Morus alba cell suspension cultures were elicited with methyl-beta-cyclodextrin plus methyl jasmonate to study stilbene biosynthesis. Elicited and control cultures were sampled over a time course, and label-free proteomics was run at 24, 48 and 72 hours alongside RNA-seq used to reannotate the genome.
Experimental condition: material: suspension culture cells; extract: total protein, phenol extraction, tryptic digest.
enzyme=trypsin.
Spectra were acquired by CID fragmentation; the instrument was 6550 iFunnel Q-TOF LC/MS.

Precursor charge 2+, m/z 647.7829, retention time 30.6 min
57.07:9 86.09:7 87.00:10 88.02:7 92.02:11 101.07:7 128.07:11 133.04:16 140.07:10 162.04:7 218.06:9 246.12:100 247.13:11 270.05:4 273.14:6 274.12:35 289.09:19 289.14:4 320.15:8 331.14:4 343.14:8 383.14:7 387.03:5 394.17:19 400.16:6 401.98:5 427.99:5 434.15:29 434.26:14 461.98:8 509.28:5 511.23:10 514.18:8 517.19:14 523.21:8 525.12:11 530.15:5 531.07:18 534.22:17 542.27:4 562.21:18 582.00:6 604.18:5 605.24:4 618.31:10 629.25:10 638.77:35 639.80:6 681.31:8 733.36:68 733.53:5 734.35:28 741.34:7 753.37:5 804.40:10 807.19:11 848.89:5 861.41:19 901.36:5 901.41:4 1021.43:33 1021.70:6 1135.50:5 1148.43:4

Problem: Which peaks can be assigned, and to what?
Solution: 394.17 y3 +SC(cam)K; 733.36 y6 +PLE; 804.40 y7 +A; 861.41 y8 +G; 1021.43 y9 +C(cam); 511.23 y9 2+; 274.12 b2 +C(cam)L; 434.15 b3 +C(cam); 562.21 b5 +GA; 133.04 a1; 246.12 a2; 534.22 a5; 638.77 p-H2O 2+; 218.06 int. C(cam)G; 289.09 int. C(cam)GA; 331.14 int. LC(cam)G; 86.09 imm L/I

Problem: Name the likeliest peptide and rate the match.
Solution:
  C(cam)LC(cam)GAPLESC(cam)K, probability 0.99

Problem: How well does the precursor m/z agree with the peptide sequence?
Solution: The error is -0.2 ppm relative to the theoretical m/z of 647.7831.

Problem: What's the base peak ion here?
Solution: mz=246.12; ion=a2; description=the first 2 residues (CL), charge 1+, minus CO